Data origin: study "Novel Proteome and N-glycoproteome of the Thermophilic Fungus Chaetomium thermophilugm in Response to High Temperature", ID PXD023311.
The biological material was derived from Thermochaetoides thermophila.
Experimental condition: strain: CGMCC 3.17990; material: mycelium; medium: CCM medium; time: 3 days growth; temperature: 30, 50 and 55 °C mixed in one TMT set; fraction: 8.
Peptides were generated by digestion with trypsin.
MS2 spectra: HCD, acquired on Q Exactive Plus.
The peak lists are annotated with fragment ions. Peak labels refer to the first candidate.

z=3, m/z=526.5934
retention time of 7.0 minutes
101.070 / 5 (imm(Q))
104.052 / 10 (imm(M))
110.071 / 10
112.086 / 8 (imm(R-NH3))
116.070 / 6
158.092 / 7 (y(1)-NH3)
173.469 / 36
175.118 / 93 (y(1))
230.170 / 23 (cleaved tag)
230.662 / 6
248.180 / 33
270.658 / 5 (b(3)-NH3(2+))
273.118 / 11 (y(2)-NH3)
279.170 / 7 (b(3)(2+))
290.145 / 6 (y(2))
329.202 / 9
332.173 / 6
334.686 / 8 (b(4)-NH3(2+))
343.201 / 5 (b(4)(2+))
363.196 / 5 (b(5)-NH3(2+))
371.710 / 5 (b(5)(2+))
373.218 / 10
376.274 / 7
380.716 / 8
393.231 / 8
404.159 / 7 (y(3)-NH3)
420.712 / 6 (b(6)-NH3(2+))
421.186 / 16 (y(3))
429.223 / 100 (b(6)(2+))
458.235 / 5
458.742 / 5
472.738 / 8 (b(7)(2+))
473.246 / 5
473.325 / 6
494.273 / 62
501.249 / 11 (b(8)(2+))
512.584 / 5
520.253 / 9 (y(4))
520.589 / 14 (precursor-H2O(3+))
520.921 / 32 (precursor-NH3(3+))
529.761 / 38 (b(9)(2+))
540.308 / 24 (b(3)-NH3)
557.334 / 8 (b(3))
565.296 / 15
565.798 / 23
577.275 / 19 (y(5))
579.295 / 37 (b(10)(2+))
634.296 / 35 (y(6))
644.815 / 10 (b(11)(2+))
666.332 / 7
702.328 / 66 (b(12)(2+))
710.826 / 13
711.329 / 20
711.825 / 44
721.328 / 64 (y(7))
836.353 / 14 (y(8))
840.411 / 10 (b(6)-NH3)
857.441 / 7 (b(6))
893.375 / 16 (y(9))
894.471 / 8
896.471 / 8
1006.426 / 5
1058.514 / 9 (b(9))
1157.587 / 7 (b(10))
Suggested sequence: (+229.16)-RGNQGDSGGVMDR [99%]
PTMs: a TMT 6/10/11-plex tag on the N-terminus
Theoretical neutral mass: 1576.7579 Da
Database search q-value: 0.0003
Protein's organism: Chaetomium thermophilum
Order not fixed by the main ion series: R1-N3